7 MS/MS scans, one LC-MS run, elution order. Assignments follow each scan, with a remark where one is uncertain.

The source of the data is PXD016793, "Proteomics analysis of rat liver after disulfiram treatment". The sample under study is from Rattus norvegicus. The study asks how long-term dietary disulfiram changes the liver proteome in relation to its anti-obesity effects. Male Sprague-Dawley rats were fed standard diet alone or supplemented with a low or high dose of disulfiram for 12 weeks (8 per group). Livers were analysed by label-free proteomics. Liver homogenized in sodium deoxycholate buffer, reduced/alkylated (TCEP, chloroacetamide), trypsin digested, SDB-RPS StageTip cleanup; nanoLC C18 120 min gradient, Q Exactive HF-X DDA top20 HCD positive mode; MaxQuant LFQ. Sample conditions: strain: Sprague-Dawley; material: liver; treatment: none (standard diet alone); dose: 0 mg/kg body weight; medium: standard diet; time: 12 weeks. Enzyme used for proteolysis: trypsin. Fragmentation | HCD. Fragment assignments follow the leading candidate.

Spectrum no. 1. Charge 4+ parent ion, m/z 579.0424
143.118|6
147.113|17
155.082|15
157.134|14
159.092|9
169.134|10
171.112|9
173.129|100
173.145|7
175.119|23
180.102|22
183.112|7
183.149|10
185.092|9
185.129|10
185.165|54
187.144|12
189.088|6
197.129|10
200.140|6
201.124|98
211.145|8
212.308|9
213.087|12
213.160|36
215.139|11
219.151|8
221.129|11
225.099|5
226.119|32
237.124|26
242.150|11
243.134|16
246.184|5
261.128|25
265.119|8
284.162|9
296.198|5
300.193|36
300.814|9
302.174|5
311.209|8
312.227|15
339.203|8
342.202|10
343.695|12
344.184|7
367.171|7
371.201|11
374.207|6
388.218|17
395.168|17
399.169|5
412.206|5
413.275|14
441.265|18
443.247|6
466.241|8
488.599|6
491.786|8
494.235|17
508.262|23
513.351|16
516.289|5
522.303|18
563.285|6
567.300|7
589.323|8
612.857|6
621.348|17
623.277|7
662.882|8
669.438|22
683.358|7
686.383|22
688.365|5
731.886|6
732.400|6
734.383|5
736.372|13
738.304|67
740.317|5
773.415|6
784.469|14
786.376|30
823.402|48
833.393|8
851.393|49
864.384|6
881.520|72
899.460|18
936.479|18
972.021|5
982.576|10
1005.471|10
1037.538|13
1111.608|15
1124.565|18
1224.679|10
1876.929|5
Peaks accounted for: [(147.11, "y1 +K"), (371.20, "y3 +AH(+15.99)"), (508.26, "y4 +H"), (621.35, "y5 +L"), (736.37, "y6 +D"), (823.40, "y7 +S"), (412.21, "y7 2+"), (936.48, "y8 +L"), (1037.54, "y9 +T"), (1124.57, "y10 +S"), (683.36, "y13 2+ +GAL"), (731.89, "y14 2+ +P"), (395.17, "b4"), (494.24, "b5 +V"), (623.28, "b6 +E"), (738.30, "b7 +D"), (851.39, "b8 +L"), (1005.47, "b10 +PG"), (367.17, "a4"), (466.24, "a5"), (226.12, "int(PGA)"), (242.15, "int(GAL)"), (339.20, "int(LPGA)")]
Assignment: AADHVEDLPGALSTLSDLHAH(+15.99)K
How sure: 65%
Alternatives: AADHVEDLPGALSTLSDLH(+15.99)AHK (prob. 10%)
Same sequence; the site is what is uncertain.

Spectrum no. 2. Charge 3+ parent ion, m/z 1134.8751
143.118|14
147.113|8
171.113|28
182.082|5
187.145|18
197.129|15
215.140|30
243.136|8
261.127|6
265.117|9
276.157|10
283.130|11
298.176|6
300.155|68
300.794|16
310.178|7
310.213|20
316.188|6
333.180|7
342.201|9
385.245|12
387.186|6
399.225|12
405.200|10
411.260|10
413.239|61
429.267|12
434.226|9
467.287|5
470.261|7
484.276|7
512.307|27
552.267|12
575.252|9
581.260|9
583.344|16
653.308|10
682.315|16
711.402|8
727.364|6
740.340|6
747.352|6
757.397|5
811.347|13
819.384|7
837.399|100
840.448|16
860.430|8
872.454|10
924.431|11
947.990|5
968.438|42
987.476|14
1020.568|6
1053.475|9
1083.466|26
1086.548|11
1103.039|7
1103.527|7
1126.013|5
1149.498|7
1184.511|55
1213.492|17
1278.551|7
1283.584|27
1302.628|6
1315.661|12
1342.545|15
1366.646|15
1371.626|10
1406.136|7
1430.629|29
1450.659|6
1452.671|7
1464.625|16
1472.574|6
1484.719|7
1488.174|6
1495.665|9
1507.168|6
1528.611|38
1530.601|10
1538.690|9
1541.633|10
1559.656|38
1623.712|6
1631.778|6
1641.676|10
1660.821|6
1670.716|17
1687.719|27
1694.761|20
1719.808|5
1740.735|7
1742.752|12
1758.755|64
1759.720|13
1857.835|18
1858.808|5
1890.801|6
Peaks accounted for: [(147.11, "y1 +K"), (276.16, "y2 +E"), (333.18, "y3 +G"), (434.23, "y4 +T"), (581.26, "y5 +M(+15.99)"), (682.32, "y6 +T"), (811.35, "y7 +E"), (924.43, "y8 +L"), (1053.48, "y9 +E"), (1213.49, "y10 +C(+57.02)"), (1342.55, "y11 +E"), (1528.61, "y13 +GE"), (1641.68, "y14 +L"), (1742.75, "y15 +T"), (1406.14, "y24 2+"), (215.14, "b2 +LT"), (429.27, "b4 +IT"), (1020.57, "b9"), (757.40, "b13 2+"), (747.35, "y7-CH4SO"), (860.43, "y8-CH4SO"), (1278.55, "y11-CH4SO"), (1623.71, "y14-H2O"), (197.13, "b2-H2O"), (310.21, "b3-H2O"), (411.26, "b4-H2O"), (872.45, "b15-H2O 2+"), (1086.55, "b19-H2O 2+"), (187.15, "a2"), (298.18, "int(TIT-H2O)"), (300.16, "int(LGE)"), (316.19, "int(TIT)")]
Assignment: LTITYGSK(+57.02)VIHNEFTLGEEC(+57.02)ELETM(+15.99)TGEK
How sure: 65%
Alternatives: LTITYGSKVIH(+57.02)NEFTLGEEC(+57.02)ELETM(+15.99)TGEK (prob. 5%)
Same sequence; the site is what is uncertain.

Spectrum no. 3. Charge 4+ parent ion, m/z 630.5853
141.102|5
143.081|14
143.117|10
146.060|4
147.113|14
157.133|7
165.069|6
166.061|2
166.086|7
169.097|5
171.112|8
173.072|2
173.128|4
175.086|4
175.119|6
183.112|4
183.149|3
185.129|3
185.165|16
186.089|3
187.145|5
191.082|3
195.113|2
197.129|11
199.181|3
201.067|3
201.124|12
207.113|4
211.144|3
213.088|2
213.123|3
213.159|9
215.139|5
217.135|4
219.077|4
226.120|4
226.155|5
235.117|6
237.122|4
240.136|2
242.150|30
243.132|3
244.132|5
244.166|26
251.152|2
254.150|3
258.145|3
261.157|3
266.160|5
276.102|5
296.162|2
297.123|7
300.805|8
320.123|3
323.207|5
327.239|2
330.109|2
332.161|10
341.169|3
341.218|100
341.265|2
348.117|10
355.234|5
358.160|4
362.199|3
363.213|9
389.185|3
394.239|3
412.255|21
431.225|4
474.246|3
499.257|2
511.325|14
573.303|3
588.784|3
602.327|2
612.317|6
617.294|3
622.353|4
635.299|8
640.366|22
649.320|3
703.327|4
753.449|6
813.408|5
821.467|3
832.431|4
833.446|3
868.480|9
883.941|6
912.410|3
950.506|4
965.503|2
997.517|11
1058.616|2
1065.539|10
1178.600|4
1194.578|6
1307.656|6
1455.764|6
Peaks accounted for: [(147.11, "y1 +K"), (244.17, "y2 +P"), (341.22, "y3 +P"), (171.11, "y3 2+"), (412.26, "y4 +A"), (511.33, "y5 +V"), (640.37, "y6 +E"), (753.45, "y7 +I"), (868.48, "y8 +D"), (997.52, "y9 +E"), (1455.76, "y13"), (143.08, "b2 +AA"), (242.15, "b3 +V"), (355.23, "b4 +L"), (573.30, "b5 +W(+31.99)"), (883.94, "b15 2+"), (226.16, "y2-H2O"), (323.21, "y3-H2O"), (622.35, "y6-H2O"), (965.50, "y17-NH3 2+"), (1178.60, "b21-NH3 2+"), (327.24, "a4"), (141.10, "int(AP-CO)"), (169.10, "int(AP)"), (185.17, "int(VL-CO)"), (187.15, "int(TI-CO)"), (195.11, "int(PP)"), (197.13, "int(TI-H2O)"), (213.16, "int(VL)"), (215.14, "int(TI)"), (235.12, "int(PH)"), (243.13, "int(IE)"), (266.16, "int(HK)"), (320.12, "int(W(+31.99)E-CO)"), (330.11, "int(W(+31.99)E-H2O)"), (332.16, "int(LW(+31.99))"), (348.12, "int(W(+31.99)E)"), (358.16, "int(IED)"), (363.21, "int(PHK)"), (431.23, "int(VLW(+31.99))"), (703.33, "int(PFTIED)")]
Assignment: AAVLW(+31.99)EPHKPFTIEDIEVAPPK
How sure: 90%
Alternatives: none
Modifications: dioxidation on W5
Formula: C118H179N27O34
Matched intensity: 64%
Order not shown by the fragments: E6-K9, P10-I13

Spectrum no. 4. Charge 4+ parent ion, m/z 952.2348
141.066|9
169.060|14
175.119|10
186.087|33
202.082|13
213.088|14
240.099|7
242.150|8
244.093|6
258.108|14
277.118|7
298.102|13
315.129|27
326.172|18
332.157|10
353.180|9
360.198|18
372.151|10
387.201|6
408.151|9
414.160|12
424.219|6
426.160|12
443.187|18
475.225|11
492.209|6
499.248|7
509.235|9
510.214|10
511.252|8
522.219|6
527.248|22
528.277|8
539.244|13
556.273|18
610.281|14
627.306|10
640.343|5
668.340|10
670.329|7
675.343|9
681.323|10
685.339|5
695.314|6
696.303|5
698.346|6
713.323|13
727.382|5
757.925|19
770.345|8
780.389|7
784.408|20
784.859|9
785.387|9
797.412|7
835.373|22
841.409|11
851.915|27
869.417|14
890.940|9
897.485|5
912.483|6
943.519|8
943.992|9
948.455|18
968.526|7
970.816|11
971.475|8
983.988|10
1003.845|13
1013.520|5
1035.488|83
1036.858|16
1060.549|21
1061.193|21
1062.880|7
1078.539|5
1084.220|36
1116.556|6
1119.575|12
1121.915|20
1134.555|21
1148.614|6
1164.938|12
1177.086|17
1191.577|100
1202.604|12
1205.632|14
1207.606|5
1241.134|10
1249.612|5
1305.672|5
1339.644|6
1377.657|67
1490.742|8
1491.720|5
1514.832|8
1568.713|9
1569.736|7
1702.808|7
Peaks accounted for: [(175.12, "y1 +R"), (640.34, "y6"), (727.38, "y7 +S"), (784.41, "y8 +G"), (897.49, "y9 +I"), (968.53, "y10 +A"), (1202.60, "y12 +SM(+15.99)"), (1339.64, "y13 +H"), (670.33, "y13 2+"), (1568.71, "y16 +GGD"), (784.86, "y16 2+"), (841.41, "y17 2+ +L"), (890.94, "y18 2+ +V"), (983.99, "y20 2+ +SV"), (1119.58, "y23 2+ +GTI"), (1177.09, "y24 2+ +N(+0.98)"), (1241.13, "y25 2+ +K"), (970.82, "y29 3+"), (1003.85, "y30 3+ +V"), (1036.86, "y31 3+ +V"), (1060.55, "y32 3+ +A"), (1084.22, "y33 3+ +A"), (1121.92, "y34 3+ +L"), (1207.61, "y36 3+ +EQ"), (186.09, "b2 +AN"), (315.13, "b3 +E"), (443.19, "b4 +Q"), (556.27, "b5 +L"), (627.31, "b6 +A"), (698.35, "b7 +A"), (797.41, "b8 +V"), (1013.52, "b20 2+"), (169.06, "b2-NH3"), (298.10, "b3-NH3"), (426.16, "b4-NH3"), (539.24, "b5-NH3"), (610.28, "b6-NH3"), (681.32, "b7-NH3"), (780.39, "b8-NH3"), (1078.54, "b11-H2O"), (528.28, "a5"), (242.15, "int(AAV)"), (372.15, "int(NEQ)")]
Assignment: ANEQLAAVVAETQKN(+0.98)GTISVVLGGDHSM(+15.99)AIGSISGHAR
How sure: 95%
Alternatives: none
Modifications: deamidation on N15 and oxidation on M28
Formula: C159H265N49O57S
Matched intensity: 39%
Protein: Arginase-1 (Arg1, P07824)
Residues: 76-113
Order not shown by the fragments: A1-N2, A10-Q13, G16-I18, S19-V20, G23-D25, S27-M28, I33-A37

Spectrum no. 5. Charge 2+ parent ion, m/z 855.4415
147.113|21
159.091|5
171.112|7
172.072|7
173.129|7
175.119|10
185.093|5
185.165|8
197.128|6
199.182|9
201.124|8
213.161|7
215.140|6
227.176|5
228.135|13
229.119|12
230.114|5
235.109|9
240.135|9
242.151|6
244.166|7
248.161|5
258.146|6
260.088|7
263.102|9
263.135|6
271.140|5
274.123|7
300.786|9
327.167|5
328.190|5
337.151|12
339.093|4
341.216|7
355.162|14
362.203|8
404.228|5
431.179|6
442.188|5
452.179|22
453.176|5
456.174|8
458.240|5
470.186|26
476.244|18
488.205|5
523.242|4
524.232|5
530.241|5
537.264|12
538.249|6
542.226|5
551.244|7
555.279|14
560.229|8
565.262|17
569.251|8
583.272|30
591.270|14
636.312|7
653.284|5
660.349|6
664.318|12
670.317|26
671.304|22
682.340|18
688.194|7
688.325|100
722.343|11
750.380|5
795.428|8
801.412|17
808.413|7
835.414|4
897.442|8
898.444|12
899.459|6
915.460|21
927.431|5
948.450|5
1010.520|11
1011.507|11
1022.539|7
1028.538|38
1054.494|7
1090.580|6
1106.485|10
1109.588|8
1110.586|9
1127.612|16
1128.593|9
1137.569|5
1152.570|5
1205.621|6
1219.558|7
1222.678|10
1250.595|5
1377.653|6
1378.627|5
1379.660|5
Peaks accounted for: [(147.11, "y1 +K"), (248.16, "y2 +T"), (362.20, "y3 +N"), (476.24, "y4 +N"), (670.32, "y6 +PN(-17.03)"), (897.44, "y8 +NL"), (1010.52, "y9 +I"), (1109.59, "y10 +V"), (1222.68, "y11 +L"), (260.09, "b3 +DGS"), (488.21, "b5 +ID"), (458.24, "y4-H2O"), (653.28, "y6-NH3"), (660.35, "y12-H2O 2+"), (355.16, "b4-H2O"), (470.19, "b5-H2O"), (583.27, "b6-H2O"), (682.34, "b7-H2O"), (795.43, "b8-H2O"), (1022.54, "b10-H2O"), (240.14, "int(GSI-H2O)"), (258.15, "int(GSI)"), (341.22, "int(INL)"), (1110.59, "y10 isotope")]
Assignment: DGSIDLVINLPN(-17.03)NNTK
How sure: 65%
Alternatives: DGSIDLVINLPNN(-17.03)NTK (prob. 5%)
Same sequence; the site is what is uncertain.

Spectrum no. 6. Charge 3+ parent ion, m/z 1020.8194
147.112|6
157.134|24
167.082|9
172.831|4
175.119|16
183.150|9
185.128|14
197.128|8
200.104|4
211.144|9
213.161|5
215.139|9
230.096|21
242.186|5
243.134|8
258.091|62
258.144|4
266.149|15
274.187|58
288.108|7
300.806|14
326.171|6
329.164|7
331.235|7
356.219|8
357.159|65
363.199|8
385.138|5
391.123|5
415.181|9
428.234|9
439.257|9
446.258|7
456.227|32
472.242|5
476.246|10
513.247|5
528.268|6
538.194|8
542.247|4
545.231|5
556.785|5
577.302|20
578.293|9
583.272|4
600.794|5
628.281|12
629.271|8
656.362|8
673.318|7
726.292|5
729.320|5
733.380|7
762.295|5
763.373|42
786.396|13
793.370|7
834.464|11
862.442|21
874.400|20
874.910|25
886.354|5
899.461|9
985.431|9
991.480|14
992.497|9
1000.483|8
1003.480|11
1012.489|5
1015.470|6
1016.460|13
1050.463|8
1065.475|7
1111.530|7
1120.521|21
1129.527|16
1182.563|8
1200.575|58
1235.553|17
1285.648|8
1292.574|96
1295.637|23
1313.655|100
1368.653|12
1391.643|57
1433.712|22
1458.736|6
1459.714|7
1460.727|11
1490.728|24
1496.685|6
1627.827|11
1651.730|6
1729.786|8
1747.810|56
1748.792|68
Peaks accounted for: [(175.12, "y1 +R"), (274.19, "y2 +V"), (476.25, "y4 +SD"), (577.30, "y5 +T"), (763.37, "y6 +W"), (862.44, "y7 +V"), (991.48, "y8 +E"), (1120.52, "y9 +E"), (1235.55, "y10 +D"), (1292.57, "y11 +G"), (1391.64, "y12 +V"), (1490.73, "y13 +V"), (1747.81, "y15 +PC(+57.02)"), (874.40, "y15 2+"), (185.13, "b2 +AL"), (415.18, "b4 +N(+0.98)D"), (528.27, "b5 +L"), (656.36, "b6 +K"), (899.46, "b8 +DQ"), (1000.48, "b9 +T"), (1129.53, "b10 +E"), (1200.58, "b11 +A"), (600.79, "b11 2+"), (1313.66, "b12 +I"), (1729.79, "y15-H2O"), (1111.53, "b10-H2O"), (1182.56, "b11-H2O"), (1295.64, "b12-H2O"), (157.13, "a2"), (183.15, "int(IP-CO)"), (211.14, "int(IP)"), (230.10, "int(PC(+57.02)-CO)"), (242.19, "int(LK)"), (258.09, "int(PC(+57.02))"), (357.16, "int(PC(+57.02)V)"), (456.23, "int(PC(+57.02)VV)"), (472.24, "int(N(+0.98)DLK)"), (513.25, "int(PC(+57.02)VVG)"), (874.91, "y15 2+ isotope")]
Assignment: ALN(+0.98)DLKDQTEAIPC(+57.02)VVGDEEVWTSDVR
How sure: 98%
Alternatives: none
Modifications: deamidation on N3 and carbamidomethylation on C14
Formula: C130H206N34O49S
Matched intensity: 67%
Order not shown by the fragments: A1-L2, N3-D4, D7-Q8, P13-C14, S24-D25

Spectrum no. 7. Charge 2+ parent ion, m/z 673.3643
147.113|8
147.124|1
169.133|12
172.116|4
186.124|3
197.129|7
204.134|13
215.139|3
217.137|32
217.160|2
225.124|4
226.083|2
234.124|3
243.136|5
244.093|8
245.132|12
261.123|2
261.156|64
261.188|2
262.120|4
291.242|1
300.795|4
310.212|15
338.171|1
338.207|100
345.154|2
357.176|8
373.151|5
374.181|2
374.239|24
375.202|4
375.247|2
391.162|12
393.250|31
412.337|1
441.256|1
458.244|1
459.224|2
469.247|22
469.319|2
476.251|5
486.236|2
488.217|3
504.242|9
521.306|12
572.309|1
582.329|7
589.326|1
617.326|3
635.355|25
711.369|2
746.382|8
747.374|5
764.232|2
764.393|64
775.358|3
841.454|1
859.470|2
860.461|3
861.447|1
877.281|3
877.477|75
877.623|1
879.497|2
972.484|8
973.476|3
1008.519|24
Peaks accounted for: [(147.11, "y1 +K"), (204.13, "y2 +G"), (261.16, "y3 +G"), (374.24, "y4 +I"), (521.31, "y5 +F"), (635.36, "y6 +N"), (764.39, "y7 +E"), (877.48, "y8 +L"), (1008.52, "y9 +M"), (225.12, "b2 +(-18.01)-EL"), (338.21, "b3 +L"), (469.25, "b4 +M"), (582.33, "b5 +L"), (711.37, "b6 +E"), (972.48, "b8 +NF"), (186.12, "y2-H2O"), (746.38, "y7-H2O"), (859.47, "y8-H2O"), (197.13, "a2"), (310.21, "a3"), (441.26, "a4"), (215.14, "int(LE-CO)"), (217.14, "int(LM-CO)"), (226.08, "int(EN-H2O)"), (234.12, "int(NF-CO)"), (243.14, "int(LE)"), (244.09, "int(EN)"), (245.13, "int(LM)"), (262.12, "int(NF)"), (357.18, "int(LEN)"), (373.15, "int(ENF-H2O)"), (375.20, "int(NFI)"), (391.16, "int(ENF)"), (488.22, "int(MLEN)"), (504.24, "int(LENF)")]
Assignment: (-18.01)-ELLMLENFIGGK
How sure: 75%
Alternatives: none